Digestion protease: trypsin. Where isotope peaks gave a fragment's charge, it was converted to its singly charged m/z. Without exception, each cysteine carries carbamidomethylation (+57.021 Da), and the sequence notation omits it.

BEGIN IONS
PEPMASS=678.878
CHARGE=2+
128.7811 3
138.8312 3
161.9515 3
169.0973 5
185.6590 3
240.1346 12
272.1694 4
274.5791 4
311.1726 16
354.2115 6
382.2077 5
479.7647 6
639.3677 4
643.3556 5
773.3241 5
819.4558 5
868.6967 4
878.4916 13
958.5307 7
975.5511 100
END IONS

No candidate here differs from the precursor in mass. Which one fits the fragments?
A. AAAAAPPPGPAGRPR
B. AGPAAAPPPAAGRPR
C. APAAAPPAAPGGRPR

APAAAPPAAPGGRPR, option C.

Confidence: 0.99
Peak identities:
- b2, 169.0973
- b3, 240.1346
- y2, 272.1694
- b4, 311.1726
- a5, 354.2115
- b5, 382.2077
- y10-NH3 2+, 479.7647
- y6, 639.3677
- y14 2+, 643.3556
- y9, 878.4916
- y10-NH3, 958.5307
- y10, 975.5511